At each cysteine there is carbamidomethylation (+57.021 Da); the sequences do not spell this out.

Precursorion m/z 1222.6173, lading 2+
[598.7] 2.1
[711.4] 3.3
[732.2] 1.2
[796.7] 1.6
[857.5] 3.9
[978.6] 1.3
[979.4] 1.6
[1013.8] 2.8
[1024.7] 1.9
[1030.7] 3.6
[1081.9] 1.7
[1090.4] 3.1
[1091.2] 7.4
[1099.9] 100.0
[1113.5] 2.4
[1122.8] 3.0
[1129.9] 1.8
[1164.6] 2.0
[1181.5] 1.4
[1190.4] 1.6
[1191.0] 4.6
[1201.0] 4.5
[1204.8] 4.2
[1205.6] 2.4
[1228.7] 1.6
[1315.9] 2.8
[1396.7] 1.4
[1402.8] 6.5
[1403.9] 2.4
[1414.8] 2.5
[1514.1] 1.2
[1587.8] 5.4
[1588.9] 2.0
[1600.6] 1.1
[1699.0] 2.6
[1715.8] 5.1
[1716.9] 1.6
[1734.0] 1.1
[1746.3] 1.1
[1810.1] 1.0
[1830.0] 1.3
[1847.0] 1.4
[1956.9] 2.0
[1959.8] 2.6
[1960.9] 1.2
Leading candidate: VM(ox)PGSGALQGQSVSVW(kyn)ELLFYR (75%); VMP(ox)GSGALQGQSVSVW(kyn)ELLFYR (5%)
Observed mass: 2443.220 Da
Annotated peaks (best match): b9 857.5; y7 1030.7; y20²⁺ 1099.9; b13 1228.7; y11 1402.8; y11 iso1 1403.9; b15 1414.8; y14-NH3 1699.0; b18 1847.0; y17 1956.9

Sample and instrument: Species: Homo sapiens. The sample: strain: MCF-7; material: cells; extract: immunoprecipitate, in-gel trypsin digest. Protein cleavage by trypsin. Low-resolution MS/MS; allow 0.5 m/z on fragment masses.